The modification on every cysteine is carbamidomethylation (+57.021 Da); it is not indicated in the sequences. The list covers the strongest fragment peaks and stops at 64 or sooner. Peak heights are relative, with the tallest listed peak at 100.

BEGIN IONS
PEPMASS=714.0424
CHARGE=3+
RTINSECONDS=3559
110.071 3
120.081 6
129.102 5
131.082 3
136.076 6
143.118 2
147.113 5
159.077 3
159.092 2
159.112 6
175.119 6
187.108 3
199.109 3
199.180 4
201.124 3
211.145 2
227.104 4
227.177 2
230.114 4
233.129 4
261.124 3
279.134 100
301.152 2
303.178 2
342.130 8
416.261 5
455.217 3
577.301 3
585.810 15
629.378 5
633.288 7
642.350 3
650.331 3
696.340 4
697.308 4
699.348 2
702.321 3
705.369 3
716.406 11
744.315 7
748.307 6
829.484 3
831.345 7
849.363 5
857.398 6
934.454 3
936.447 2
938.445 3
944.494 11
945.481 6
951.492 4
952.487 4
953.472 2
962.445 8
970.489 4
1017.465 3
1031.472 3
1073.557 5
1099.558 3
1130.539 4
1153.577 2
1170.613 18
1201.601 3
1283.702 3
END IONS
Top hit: SAAAEEQGILPEDLSNVIQR
Chance of being right: 90%
Alternatives: none close
Calculated monoisotopic mass: 2139.0808 Da
Precursor error: +11.5 ppm
Explained intensity: 33%
Bonds covered: 13 of 19
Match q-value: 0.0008
Cleavage: one end was not made by the enzyme
Residues whose order the peaks leave open: S1-A2, E5-G8, E12-D13, N16-V17
Assignments:
* 131.082 = a2
* 159.077 = b2
* 175.119 = y1
* 230.114 = b3
* 301.152 = b4
* 303.178 = y2
* 342.130 = int. PED
* 416.261 = y3
* 455.217 = int. LPED
* 577.301 = y10-NH3++
* 585.810 = y10++
* 629.378 = y5
* 642.350 = y11++
* 716.406 = y6
* 744.315 = b8
* 829.484 = y7
* 857.398 = b9
* 952.487 = b10-H2O
* 953.472 = b10-NH3
* 970.489 = b10
* 1073.557 = y9
* 1153.577 = y10-NH3
* 1170.613 = y10
* 1283.702 = y11

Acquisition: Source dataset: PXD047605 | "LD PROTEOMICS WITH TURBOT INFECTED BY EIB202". organism=Scophthalmus maximus. Turbot were injected intraperitoneally with PBS, live Edwardsiella piscicida EIB202, or inactivated EIB202 to test how immune stimulation changes the liver lipid droplet proteome. Liver lipid droplets were isolated 48 hours after injection and analysed by label-free quantitative proteomics. The sample: material: liver lipid droplets; time: 48 hours post-injection; treatment: PBS injection (control). The protease used was trypsin. Note that the data were acquired on Q Exactive HF with HCD fragmentation.